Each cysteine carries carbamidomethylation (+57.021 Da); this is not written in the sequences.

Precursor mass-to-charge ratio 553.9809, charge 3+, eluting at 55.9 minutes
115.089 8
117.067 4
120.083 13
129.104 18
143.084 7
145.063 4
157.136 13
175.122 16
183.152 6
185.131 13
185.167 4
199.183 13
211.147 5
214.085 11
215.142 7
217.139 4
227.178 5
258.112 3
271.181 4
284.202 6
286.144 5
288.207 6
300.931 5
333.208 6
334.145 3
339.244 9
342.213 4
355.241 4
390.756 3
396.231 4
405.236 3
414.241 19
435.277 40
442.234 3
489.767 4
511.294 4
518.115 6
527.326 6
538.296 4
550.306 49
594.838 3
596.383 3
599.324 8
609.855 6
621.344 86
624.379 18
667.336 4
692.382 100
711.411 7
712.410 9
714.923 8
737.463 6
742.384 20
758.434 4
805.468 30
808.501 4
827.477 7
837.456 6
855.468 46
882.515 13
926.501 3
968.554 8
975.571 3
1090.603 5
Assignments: 175.122 = y1; 288.207 = y2; 435.277 = y3; 550.306 = y4; 621.344 = y5; 692.382 = y6; 805.468 = y7; 975.571 = y9; 1090.603 = y10; 609.855 = y11++; 714.923 = y13++; 758.434 = y14++; 145.063 = b2; 442.234 = b5; 742.384 = b8; 855.468 = b9; 968.554 = b10; 271.181 = y2-NH3; 214.085 = b3-H2O; 837.456 = b9-H2O; 511.294 = b11-H2O++; 117.067 = a2; 414.241 = a5; 827.477 = a9; 115.089 = int AA-CO; 143.084 = int AA; 157.136 = int LA-CO; 183.152 = int PL-CO; 185.131 = int LA; 199.183 = int IL-CO; 211.147 = int PL; 227.178 = int IL; 258.112 = int AAD; 284.202 = int GIL; 286.144 = int DGI; 334.145 = int ADF; 339.244 = int PLK; 355.241 = int GILA; 624.379 = int PLKDGI; 120.083 = imm F
Candidate sequences:
  GSSPLKDGILAADFLR: 99%
Mass error: +13.1 ppm
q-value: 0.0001
Source protein: tRNA uridine 5-carboxymethylaminomethyl modification enzyme MnmG (mnmG, A0AAW8RDJ3)
Residues: 502-517
Organism: Carnobacterium divergens
Measured neutral mass: 1658.921 Da

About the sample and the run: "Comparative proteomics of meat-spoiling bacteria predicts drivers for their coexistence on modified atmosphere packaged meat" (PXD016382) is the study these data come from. The sample: material: bacterial cells; medium: meat simulation medium; time: exponential growth phase. Proteins were cut into peptides with trypsin. The fragmentation method was HCD, and the measurements were made on Q Exactive HF-X.